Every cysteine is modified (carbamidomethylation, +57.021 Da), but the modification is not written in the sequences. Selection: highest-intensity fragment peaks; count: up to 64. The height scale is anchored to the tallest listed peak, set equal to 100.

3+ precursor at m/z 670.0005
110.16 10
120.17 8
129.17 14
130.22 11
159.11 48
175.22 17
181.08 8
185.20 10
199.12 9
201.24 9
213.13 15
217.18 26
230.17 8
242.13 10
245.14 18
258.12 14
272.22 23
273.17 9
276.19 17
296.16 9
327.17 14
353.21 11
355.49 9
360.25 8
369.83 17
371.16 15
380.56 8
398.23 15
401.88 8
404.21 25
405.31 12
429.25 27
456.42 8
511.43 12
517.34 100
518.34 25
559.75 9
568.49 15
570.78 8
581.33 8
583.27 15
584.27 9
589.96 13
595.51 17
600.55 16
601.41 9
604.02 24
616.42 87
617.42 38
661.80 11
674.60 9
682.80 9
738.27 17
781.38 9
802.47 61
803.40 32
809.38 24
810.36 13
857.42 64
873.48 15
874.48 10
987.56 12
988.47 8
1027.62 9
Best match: DEDKLHAPDNAWVLQTR - 99%
Mods: none | Molecular formula: C87H134N26O29 | Calculated monoisotopic mass: 2006.9810 Da | Mass error: -0.7 ppm | Matched intensity: 62% | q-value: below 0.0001 | Measured neutral mass: 2006.980 Da
Assigned peaks: 517.34 y4+ | 616.42 y5+ | 802.47 y6+ | 159.11 Imm-W | 617.42 y5+ iso1 | 803.40 y6+ iso1 | 217.18 a2+ | 404.21 y3+ | 518.34 y4+ iso1 | 604.02 b11++ | 809.38 b7+ | 245.14 b2+ | 276.19 y2+ | 175.22 y1+ | 369.83 b6++ | 738.27 b6+ | 600.55 y10++ | 568.49 b10++ | 873.48 y7+ | 583.27 b5-H2O+ | 810.36 b7+ iso1 | 987.56 y8+ | 511.43 b9++ | 874.48 y7+ iso1 | 110.16 Imm-H | 781.38 a7+ | 988.47 y8+ iso1 | 360.25 b3+ | 401.88 y6++

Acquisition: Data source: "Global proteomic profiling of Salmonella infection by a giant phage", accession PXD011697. Species of origin: Salmonella phage SPN3US. Recorded for this sample: material: cells; medium: M9CA medium with glucose. Digestion was done with trypsin. The experiment used Orbitrap Fusion Lumos as its mass spectrometer. Fragment masses are of low resolution, good to about 0.5 m/z.